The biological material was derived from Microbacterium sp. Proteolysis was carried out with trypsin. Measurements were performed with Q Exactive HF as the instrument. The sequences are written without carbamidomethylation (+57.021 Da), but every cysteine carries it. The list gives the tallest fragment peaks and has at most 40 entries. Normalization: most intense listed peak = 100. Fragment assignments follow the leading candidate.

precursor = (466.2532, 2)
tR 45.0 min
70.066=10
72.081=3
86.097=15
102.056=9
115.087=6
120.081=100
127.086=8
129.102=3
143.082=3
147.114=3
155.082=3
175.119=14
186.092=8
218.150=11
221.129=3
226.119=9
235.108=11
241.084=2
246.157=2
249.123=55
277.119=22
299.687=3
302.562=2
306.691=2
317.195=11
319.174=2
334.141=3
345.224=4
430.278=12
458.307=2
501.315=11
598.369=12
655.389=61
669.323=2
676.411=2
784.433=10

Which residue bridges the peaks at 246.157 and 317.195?
The separation is 71.038, consistent with alanine (A) at residue mass 71.037.

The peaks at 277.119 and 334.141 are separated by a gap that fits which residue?
Between the peaks lies a gap of 57.022, matching glycine (G), for which the residue mass is 57.021.

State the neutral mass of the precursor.
Computed: 930.492 Da. Method: (m/z − 1.00728) × 2.

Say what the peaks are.
y1+: 175.12
y2+: 246.16
y3+: 317.20
y4+: 430.28
y5+: 501.32
y6+: 598.37
y6++: 299.69
y7+: 655.39
y8+: 784.43
b2+: 277.12
b3+: 334.14
a2+: 249.12
int(AA-CO): 115.09
int(GP-CO): 127.09
int(AA): 143.08
int(GP): 155.08
int(GPA): 226.12
immonium P: 70.07
immonium L/I: 86.10
immonium E: 102.06
immonium F: 120.08

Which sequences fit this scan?
1. FEGPALAAR 0.99

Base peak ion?
m/z 120.081 is due to immonium F, that is, the immonium ion of phenylalanine.

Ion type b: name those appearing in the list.
b2 and b3.

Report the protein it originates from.
Glycosyl transferase (NMQ05_09545, A0ACD4B189, Microbacterium maritypicum), residues 393 to 401 (not unique: other genes encoding it, 3).

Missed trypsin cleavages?
None were missed.